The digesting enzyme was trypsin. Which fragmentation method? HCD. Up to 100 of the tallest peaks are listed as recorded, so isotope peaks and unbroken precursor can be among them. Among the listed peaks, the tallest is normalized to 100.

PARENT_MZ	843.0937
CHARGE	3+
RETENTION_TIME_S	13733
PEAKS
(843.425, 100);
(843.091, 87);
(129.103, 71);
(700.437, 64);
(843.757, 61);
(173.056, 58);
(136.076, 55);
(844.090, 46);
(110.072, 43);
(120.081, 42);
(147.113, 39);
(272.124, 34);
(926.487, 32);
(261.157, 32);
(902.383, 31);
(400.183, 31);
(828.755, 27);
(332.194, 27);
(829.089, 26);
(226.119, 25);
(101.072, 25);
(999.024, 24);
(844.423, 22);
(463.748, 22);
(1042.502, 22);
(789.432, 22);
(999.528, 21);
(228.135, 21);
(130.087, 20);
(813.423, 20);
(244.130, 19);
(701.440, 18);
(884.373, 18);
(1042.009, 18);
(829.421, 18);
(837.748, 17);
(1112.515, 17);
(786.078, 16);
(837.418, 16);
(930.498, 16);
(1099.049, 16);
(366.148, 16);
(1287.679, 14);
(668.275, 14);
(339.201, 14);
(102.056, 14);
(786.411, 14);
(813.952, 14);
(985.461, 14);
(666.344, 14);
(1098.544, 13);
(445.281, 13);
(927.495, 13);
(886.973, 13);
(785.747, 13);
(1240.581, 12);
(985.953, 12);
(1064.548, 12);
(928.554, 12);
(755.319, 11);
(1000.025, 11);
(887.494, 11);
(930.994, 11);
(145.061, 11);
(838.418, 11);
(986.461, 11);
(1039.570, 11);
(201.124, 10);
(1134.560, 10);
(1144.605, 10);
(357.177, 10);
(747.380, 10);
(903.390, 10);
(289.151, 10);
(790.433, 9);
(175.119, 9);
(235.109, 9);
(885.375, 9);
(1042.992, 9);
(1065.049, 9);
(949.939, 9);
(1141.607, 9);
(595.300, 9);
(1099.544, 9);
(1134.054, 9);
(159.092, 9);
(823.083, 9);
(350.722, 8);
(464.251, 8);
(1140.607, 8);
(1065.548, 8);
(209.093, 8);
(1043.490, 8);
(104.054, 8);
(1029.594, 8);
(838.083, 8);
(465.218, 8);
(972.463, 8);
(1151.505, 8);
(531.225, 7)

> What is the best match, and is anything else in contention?
1. [+43.0058]-EVQMHSFPLQFTLHC[+57.0215]ALLANK	0.99

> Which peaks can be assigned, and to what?
immonium Q at 101.07, immonium E at 102.06, immonium M at 104.05, immonium H at 110.07, immonium F at 120.08, y1-H2O at 129.10, y1-NH3 at 130.09, a1 at 145.06, y1 at 147.11, b1 at 173.06, internal-VQ at 228.14, internal-SF at 235.11, a2 at 244.13, y2 at 261.16, b2 at 272.12, y3 at 332.19, internal-PLQ at 339.20, b3 at 400.18, y4 at 445.28, y8 2+ at 463.75, y8 2+ 13C at 464.25, b4 at 531.23, b5 at 668.28, b6 at 755.32, y20 3+ at 785.75, y20 3+ 13C at 786.08, y20 3+ 13C2 at 786.41, y7 at 789.43, y7 13C at 790.43, precursor-NH3 3+ at 837.42, precursor-NH3 3+ 13C at 837.75, precursor-NH3 3+ 13C2 at 838.08, precursor-NH3 3+ 13C3 at 838.42, precursor 3+ at 843.09, precursor 3+ 13C at 843.43, precursor 3+ 13C2 at 843.76, precursor 3+ 13C3 at 844.09, b7-H2O at 884.37, b7-H2O 13C at 885.38, y15 2+ at 886.97, b7 at 902.38, b7 13C at 903.39, y8 at 926.49, y8 13C at 927.50, y16 2+ at 930.50, y16 2+ 13C at 930.99, b15 2+ at 949.94, b16 2+ at 985.46, y17 2+ at 999.02, y17 2+ 13C at 999.53, y17 2+ 13C2 at 1000.03, y9 at 1039.57, b17 2+ at 1042.01, b17 2+ 13C at 1042.50, y18 2+ at 1064.55, y18 2+ 13C at 1065.05, y18 2+ 13C2 at 1065.55, b18 2+ at 1098.54, b18 2+ 13C at 1099.05, b18 2+ 13C2 at 1099.54, b9 at 1112.52, b19 2+ at 1134.05, b19 2+ 13C at 1134.56, y10 at 1140.61, y10 13C at 1141.61, b10 at 1240.58, y11 at 1287.68